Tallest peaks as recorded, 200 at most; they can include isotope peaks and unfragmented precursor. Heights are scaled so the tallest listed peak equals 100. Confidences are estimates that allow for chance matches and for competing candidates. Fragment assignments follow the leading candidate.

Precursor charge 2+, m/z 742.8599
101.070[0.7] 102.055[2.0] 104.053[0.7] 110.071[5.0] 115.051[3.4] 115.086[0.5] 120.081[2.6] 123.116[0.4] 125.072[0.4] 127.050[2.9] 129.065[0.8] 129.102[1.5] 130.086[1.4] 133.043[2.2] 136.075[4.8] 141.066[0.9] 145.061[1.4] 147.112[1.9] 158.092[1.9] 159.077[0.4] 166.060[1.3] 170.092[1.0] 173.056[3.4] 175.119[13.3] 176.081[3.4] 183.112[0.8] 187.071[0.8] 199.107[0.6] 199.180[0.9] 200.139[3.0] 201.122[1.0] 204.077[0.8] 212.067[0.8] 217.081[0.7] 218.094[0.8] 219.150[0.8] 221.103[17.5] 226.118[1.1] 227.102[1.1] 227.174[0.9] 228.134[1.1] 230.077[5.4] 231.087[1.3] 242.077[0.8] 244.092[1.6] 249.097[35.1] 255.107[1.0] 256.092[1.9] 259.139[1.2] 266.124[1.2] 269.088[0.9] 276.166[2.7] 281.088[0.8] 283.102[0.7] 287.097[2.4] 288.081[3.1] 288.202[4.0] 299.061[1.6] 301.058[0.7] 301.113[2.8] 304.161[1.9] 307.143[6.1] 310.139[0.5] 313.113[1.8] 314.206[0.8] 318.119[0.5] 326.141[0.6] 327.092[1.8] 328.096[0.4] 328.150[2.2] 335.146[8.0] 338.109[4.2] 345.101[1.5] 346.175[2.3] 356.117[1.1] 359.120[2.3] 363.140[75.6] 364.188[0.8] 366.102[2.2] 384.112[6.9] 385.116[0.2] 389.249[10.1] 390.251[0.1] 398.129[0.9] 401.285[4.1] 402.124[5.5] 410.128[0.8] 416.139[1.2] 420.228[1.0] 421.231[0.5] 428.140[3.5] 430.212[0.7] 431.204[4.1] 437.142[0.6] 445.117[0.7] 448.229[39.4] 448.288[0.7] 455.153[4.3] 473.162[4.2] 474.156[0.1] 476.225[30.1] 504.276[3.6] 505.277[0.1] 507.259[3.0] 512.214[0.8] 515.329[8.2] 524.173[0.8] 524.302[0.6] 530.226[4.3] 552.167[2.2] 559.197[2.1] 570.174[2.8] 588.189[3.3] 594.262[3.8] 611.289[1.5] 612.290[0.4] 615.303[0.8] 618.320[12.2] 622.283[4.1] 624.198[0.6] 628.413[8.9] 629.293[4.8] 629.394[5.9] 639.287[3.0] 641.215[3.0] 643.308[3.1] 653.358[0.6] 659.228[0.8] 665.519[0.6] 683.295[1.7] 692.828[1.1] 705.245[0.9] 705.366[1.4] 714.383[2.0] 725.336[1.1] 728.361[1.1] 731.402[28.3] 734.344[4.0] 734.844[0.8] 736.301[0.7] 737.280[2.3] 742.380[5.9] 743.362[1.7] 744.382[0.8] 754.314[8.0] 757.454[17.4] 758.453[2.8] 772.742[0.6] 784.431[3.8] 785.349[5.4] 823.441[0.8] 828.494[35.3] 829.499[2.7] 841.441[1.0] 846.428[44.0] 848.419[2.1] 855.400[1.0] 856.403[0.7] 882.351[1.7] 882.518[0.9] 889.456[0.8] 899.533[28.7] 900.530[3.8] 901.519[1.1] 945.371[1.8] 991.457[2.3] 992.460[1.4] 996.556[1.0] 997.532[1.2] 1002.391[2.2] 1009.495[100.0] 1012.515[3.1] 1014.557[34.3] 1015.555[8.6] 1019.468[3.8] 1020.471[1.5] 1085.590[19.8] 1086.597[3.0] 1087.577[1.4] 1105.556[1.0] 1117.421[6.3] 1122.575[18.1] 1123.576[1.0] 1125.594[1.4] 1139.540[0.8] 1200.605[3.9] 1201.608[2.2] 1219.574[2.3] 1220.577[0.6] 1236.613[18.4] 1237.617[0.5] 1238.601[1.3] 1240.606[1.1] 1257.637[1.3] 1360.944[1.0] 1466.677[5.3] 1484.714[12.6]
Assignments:
| m/z | ion |
|---|---|
| 101.070 | imm(Q) |
| 110.071 | imm(H) |
| 136.075 | imm(Y) |
| 158.092 | y1-NH3 |
| 175.119 | y1 |
| 200.139 | NI-CO internal |
| 221.103 | a2 |
| 228.134 | NI internal |
| 231.087 | b2-H2O |
| 249.097 | b2 |
| 259.139 | y2-NH3 |
| 276.166 | y2 |
| 335.146 | a3 |
| 363.140 | b3 |
| 389.249 | y3 |
| 390.251 | y3 M+1 |
| 448.229 | a4 |
| 476.225 | b4 |
| 504.276 | y4 |
| 505.277 | y4 M+1 |
| 611.289 | a5 |
| 612.290 | a5 M+1 |
| 618.320 | y5 |
| 639.287 | b5 |
| 714.383 | y6-NH3 |
| 731.402 | y6 |
| 734.344 | p-NH3 2+ |
| 734.844 | p-NH3 2+ M+1 |
| 736.301 | b6-H2O |
| 737.280 | b6-NH3 |
| 754.314 | b6 |
| 846.428 | y7 |
| 1009.495 | y8 |
| 1105.556 | y9-NH3 |
| 1122.575 | y9 |
| 1123.576 | y9 M+1 |
| 1236.613 | y10 |
| 1237.617 | y10 M+1 |
| 1484.714 | p |
Proposed peptide: (pyro)-QHNIYDINDLTR [0.99]
PTMs: cyclisation to pyroglutamate on the N-terminus
Elemental formula: C64H97N19O22
Theoretical neutral mass: 1483.7056 Da
Precursor mass error: -0.2 ppm
Share of listed intensity explained: 53%
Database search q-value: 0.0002
Residues the ladder does not order: Q1-H2
Probably co-isolated: GGDGDADAAELNLLR, charge 2, m/z 743.86; its peaks: b2 115.051, b3 230.077, b4 287.097, y2 288.202, y3 401.285, b5 402.124, b6 473.162, y4 515.329, b7 588.189, y5 628.413, b8 659.228, y6 757.454, y7 828.494, y8 899.533, y9 1014.557, y10 1085.590, y12 1257.637

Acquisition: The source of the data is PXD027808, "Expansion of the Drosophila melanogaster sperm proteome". Sample origin: Drosophila melanogaster. Peptides were generated by digestion with trypsin. Spectra were acquired on Q Exactive.